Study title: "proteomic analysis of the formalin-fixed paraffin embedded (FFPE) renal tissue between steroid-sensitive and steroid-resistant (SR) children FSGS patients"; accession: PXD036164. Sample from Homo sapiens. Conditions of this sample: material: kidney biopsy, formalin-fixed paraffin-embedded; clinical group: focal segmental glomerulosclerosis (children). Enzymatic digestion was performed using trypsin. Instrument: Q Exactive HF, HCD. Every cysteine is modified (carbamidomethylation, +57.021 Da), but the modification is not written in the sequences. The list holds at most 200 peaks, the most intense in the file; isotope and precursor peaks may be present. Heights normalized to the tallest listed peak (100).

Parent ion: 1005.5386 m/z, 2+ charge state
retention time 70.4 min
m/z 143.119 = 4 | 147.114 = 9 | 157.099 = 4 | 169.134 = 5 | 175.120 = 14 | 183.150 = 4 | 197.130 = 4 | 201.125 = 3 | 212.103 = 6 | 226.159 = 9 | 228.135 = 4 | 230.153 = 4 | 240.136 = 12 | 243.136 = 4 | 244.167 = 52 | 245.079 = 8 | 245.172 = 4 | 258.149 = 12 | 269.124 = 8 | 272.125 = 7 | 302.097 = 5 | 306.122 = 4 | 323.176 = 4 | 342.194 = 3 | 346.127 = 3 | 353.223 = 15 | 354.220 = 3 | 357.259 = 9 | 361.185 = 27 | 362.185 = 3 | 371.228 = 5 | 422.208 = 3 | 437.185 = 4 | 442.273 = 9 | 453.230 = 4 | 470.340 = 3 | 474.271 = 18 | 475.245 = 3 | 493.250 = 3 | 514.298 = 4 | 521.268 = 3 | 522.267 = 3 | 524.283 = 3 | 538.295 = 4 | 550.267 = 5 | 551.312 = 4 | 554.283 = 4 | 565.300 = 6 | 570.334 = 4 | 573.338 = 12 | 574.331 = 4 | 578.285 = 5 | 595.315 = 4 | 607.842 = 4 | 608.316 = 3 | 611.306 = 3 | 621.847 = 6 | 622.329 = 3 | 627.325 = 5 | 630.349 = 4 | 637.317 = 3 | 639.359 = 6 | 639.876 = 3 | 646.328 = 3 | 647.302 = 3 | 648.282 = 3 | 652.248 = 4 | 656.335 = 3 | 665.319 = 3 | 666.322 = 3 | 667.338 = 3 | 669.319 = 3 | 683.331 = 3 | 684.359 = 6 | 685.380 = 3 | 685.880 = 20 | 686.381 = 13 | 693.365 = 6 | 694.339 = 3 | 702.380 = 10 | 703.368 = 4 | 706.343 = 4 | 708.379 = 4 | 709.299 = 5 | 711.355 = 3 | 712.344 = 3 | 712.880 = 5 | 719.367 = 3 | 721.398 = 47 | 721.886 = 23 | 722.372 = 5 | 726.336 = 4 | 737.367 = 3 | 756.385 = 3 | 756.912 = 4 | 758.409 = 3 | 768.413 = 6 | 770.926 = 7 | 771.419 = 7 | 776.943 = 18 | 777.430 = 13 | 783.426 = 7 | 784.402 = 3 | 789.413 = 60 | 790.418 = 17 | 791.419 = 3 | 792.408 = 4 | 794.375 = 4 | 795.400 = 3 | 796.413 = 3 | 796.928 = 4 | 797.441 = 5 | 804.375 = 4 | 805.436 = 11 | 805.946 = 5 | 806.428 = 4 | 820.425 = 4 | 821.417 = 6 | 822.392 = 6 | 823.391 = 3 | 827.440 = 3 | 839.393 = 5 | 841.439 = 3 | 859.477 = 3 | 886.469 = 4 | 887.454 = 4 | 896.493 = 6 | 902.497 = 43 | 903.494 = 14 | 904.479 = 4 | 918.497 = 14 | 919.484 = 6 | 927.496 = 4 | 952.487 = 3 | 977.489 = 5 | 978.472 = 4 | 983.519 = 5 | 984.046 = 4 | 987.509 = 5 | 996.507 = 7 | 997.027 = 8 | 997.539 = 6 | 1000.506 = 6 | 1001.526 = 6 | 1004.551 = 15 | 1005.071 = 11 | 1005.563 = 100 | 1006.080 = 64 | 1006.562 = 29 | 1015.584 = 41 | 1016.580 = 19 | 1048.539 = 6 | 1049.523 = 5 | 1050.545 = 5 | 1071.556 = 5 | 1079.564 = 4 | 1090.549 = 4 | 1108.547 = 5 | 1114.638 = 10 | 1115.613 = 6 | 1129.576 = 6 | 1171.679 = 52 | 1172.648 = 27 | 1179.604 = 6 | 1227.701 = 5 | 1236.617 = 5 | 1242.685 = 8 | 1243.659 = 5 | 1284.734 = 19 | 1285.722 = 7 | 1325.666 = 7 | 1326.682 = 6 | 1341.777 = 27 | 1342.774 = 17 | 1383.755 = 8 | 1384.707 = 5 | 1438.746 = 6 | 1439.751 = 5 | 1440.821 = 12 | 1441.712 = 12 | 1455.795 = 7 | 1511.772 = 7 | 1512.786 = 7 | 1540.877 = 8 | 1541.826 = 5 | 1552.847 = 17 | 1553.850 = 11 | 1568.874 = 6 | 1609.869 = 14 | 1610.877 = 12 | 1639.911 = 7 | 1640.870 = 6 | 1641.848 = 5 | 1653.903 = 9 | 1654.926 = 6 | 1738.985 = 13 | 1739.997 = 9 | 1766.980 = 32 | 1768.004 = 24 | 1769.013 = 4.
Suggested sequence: GVDEGPNGLK(fo)LISEVIGER 90%
Mods: formylation on K10
Chemical formula: C86H144N24O31
Precursor mass error: +9.8 ppm
Intensity explained: 25%
From protein: Glycerol-3-phosphate dehydrogenase [NAD(+)], cytoplasmic (GPD1, P21695)
Position in protein: 121-139
Peak labels: [(175.120, "y1"), (361.185, "y3"), (474.271, "y4"), (573.338, "y5"), (702.380, "y6"), (789.413, "y7"), (902.497, "y8"), (1015.584, "y9"), (1171.679, "y10"), (1341.777, "y12"), (776.943, "y14^2"), (927.496, "y17^2"), (157.099, "b2"), (272.125, "b3"), (839.393, "b9"), (719.367, "b14^2"), (1090.549, "b11-H2O"), (646.328, "b13-NH3^2"), (997.027, "parent-NH3^2"), (269.124, "int(GPN)"), (302.097, "int(DEG)"), (362.185, "y3 iso1"), (790.418, "y7 iso1"), (791.419, "y7 iso2"), (903.494, "y8 iso1"), (1016.580, "y9 iso1"), (1342.774, "y12 iso1")]